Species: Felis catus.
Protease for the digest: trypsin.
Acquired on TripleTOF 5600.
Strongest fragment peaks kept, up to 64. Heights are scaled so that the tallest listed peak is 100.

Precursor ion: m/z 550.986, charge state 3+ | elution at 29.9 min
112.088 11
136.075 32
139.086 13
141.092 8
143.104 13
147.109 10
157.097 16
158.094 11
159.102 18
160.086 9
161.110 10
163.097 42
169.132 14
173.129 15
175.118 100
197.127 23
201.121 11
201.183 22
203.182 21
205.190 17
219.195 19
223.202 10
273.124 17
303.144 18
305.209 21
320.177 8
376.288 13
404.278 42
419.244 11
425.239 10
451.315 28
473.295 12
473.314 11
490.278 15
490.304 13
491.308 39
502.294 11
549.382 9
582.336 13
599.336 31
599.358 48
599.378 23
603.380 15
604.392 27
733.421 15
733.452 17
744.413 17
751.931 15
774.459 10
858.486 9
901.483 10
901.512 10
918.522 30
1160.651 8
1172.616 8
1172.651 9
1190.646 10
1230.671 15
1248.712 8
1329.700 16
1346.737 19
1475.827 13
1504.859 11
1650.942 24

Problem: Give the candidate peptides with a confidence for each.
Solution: (+304.21)-VSLEYRPVIDR
Reliability: firm, 99%

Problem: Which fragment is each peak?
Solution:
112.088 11 unknown
136.075 32 imm Y
139.086 13 unknown
141.092 8 unknown
143.104 13 unknown
147.109 10 unknown
157.097 16 unknown
158.094 11 y1-NH3
159.102 18 unknown
160.086 9 unknown
161.110 10 unknown
163.097 42 unknown
169.132 14 unknown
173.129 15 unknown
175.118 100 y1
197.127 23 unknown
201.121 11 unknown
201.183 22 unknown
203.182 21 unknown
205.190 17 unknown
219.195 19 unknown
223.202 10 unknown
273.124 17 unknown
303.144 18 unknown
305.209 21 intact tag
320.177 8 unknown
376.288 13 a1
404.278 42 b1
419.244 11 unknown
425.239 10 int(PVID)
451.315 28 unknown
473.295 12 b2-H2O
473.314 11 unknown
490.278 15 unknown
490.304 13 unknown
491.308 39 b2
502.294 11 y4
549.382 9 unknown
582.336 13 unknown
599.336 31 unknown
599.358 48 y5
599.378 23 unknown
603.380 15 unknown
604.392 27 b3
733.421 15 b4
733.452 17 unknown
744.413 17 unknown
751.931 15 unknown
774.459 10 unknown
858.486 9 unknown
901.483 10 y7-NH3
901.512 10 unknown
918.522 30 y7
1160.651 8 y9
1172.616 8 unknown
1172.651 9 unknown
1190.646 10 unknown
1230.671 15 unknown
1248.712 8 b8
1329.700 16 unknown
1346.737 19 unknown
1475.827 13 unknown
1504.859 11 unknown
1650.942 24 precursor

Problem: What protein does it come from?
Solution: Succinate dehydrogenase [ubiquinone] flavoprotein subunit, mitochondrial (SDHA, A0ABI7VTC6), residues 649 to 659.

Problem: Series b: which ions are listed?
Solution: b1, b2, b3, b4 and b8.